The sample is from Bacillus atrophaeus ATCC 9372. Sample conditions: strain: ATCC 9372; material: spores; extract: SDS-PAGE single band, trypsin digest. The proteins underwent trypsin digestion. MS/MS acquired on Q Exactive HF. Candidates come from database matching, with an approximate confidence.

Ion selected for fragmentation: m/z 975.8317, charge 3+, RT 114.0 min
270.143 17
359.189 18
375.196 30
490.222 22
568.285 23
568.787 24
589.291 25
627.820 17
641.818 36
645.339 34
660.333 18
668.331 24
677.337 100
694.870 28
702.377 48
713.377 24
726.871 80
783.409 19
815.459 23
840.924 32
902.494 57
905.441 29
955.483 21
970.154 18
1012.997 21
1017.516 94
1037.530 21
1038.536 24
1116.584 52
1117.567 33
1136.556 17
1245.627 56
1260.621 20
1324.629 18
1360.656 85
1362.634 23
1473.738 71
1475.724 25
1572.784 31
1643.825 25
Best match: EQM[+15.9949]VQRPLHFAVIDEVDSILVDEAR [0.99]
Mods: oxidation on M3; Formula: C127H205N35O42S; Calculated mass: 2924.4702 Da; Error: +1.0 ppm; Intensity explained: 72%; Backbone bonds with an ion: 14 of 24; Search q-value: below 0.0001; From protein: Protein translocase subunit SecA (secA, A0ABM5M1H7); Protein positions: 194-218; Measured neutral mass: 2924.473 Da
What each peak is:
270.143 17 unknown
359.189 18 unknown
375.196 30 y3
490.222 22 y4
568.285 23 b9(2+)
568.787 24 b9(2+) iso1
589.291 25 y5
627.820 17 unknown
641.818 36 b10(2+)
645.339 34 unknown
660.333 18 unknown
668.331 24 b11-18(2+)
677.337 100 b11(2+)
694.870 28 unknown
702.377 48 y6
713.377 24 unknown
726.871 80 b12(2+)
783.409 19 b13(2+)
815.459 23 y7
840.924 32 b14(2+)
902.494 57 y8
905.441 29 b15(2+)
955.483 21 y17-18(2+)
970.154 18 precursor-17(3+)
1012.997 21 unknown
1017.516 94 y9
1037.530 21 unknown
1038.536 24 unknown
1116.584 52 y10
1117.567 33 unknown
1136.556 17 unknown
1245.627 56 y11
1260.621 20 unknown
1324.629 18 unknown
1360.656 85 y12
1362.634 23 unknown
1473.738 71 y13
1475.724 25 unknown
1572.784 31 unknown
1643.825 25 y15